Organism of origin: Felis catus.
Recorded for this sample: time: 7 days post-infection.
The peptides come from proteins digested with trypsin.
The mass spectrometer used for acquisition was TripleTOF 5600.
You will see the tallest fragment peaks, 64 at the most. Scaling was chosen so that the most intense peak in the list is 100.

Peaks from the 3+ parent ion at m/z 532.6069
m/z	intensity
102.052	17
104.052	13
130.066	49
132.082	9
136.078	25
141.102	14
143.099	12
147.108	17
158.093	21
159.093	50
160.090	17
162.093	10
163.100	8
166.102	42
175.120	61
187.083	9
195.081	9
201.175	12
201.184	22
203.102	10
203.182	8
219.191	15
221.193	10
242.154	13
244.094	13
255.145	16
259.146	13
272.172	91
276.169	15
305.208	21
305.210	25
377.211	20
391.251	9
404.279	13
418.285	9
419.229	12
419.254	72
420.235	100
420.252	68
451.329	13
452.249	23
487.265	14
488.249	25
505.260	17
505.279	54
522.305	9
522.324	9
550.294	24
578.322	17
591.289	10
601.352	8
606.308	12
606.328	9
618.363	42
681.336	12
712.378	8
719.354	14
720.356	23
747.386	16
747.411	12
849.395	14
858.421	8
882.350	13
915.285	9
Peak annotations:
175.12 → y1+
276.17 → y2+
377.21 → y3+
505.28 → y4+
618.36 → y5+
747.41 → y6+
420.24 → b1+
606.33 → b2+
720.36 → b3+
849.40 → b4+
158.09 → y1-NH3+
259.15 → y2-NH3+
487.27 → y4-H2O+
488.25 → y4-NH3+
858.42 → y7-H2O+
578.32 → a2+
159.09 → imm(W)
First choice: (+304.21)-DWNEELQTTR, probability 0.99
Modifications: an iTRAQ 8-plex tag on the N-terminus | Theoretical neutral mass: 1594.7894 Da | Intensity explained: 36% | Bonds covered: 9 of 9 | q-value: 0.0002 | Protein: Clustered mitochondria protein homolog (CLUH, A0ABI8AGX8) | Residues: 551-560